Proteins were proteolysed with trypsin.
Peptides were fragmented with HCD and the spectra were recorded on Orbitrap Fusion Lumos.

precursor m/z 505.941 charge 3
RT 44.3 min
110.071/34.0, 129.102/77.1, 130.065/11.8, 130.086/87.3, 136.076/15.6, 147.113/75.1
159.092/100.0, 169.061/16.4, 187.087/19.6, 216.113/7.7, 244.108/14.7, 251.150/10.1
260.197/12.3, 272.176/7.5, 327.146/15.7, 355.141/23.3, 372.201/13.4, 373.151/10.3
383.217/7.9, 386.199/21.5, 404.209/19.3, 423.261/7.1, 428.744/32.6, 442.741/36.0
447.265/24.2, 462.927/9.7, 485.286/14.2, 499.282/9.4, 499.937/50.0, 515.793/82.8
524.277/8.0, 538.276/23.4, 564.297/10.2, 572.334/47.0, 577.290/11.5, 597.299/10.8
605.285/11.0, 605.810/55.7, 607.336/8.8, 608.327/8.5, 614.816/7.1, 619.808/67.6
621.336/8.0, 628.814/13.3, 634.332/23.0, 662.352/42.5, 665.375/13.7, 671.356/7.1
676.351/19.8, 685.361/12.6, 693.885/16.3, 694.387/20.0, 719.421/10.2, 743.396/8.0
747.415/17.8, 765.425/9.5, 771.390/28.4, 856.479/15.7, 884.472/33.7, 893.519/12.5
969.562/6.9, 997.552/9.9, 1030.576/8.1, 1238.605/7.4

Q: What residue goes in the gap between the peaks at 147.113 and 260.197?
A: Subtraction gives 113.084, which matches the residue mass of leucine or isoleucine (L/I) (113.084).

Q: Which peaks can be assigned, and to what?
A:
159.092  W immonium
130.086  y1-NH3
515.793  y8(2+)
129.102  y1-H2O
147.113  y1
619.808  b10-H2O(2+)
499.937  p-H2O(3+)
572.334  y9(2+)
110.071  H immonium
447.265  y7(2+)
538.276  b9-H2O(2+)
355.141  b3-H2O
694.387  y11(2+) iso1
676.351  b11-H2O(2+)
747.415  y6-H2O
169.061  b2-H2O
693.885  y11(2+)
136.076  Y immonium
244.108  internal GW
665.375  y10(2+)
628.814  b10(2+)
685.361  b11(2+)
893.519  y7
260.197  y2
605.285  b5-H2O
373.151  b3
251.150  internal LH
462.927  y11(3+)
765.425  y6
1030.576  y8
383.217  y6(2+)
216.113  internal GW-CO
1238.605  b10-H2O
423.261  y3

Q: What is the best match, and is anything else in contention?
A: EGWLHKRGEYIK (99%)